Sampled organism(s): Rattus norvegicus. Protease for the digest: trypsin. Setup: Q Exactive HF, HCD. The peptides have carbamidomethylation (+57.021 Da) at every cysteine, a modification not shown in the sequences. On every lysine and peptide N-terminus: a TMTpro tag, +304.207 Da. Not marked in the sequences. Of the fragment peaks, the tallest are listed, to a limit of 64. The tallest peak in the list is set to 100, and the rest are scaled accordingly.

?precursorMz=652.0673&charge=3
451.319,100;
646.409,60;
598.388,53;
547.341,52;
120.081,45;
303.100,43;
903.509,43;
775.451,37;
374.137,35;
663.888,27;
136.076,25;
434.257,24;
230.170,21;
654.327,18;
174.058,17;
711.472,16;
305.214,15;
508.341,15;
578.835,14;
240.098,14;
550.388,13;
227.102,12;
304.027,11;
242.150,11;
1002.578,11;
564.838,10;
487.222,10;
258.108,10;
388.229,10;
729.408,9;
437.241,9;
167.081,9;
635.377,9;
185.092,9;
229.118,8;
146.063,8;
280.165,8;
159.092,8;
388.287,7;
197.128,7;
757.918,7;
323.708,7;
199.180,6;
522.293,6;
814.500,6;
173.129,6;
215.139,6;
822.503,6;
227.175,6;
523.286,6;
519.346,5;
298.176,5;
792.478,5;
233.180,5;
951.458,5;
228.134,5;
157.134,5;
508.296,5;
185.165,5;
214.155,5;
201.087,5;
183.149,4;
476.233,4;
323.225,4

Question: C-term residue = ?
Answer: Lysine [K].

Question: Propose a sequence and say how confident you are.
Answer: EIVEQVIQLFK, 99%

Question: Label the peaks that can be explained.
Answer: 120.081 [F immonium], 214.155 [IQ-CO internal], 228.134 [QV internal], 229.118 [VE internal], 240.098 [EQ-H2O internal], 242.150 [IQ internal], 258.108 [EQ internal], 305.214 [whole tag], 434.257 [b(1)], 451.319 [y(1)], 519.346 [a(2)], 547.341 [b(2)], 598.388 [y(2)], 646.409 [b(3)], 711.472 [y(3)], 775.451 [b(4)], 822.503 [y(4)-NH3], 903.509 [b(5)], 1002.578 [b(6)]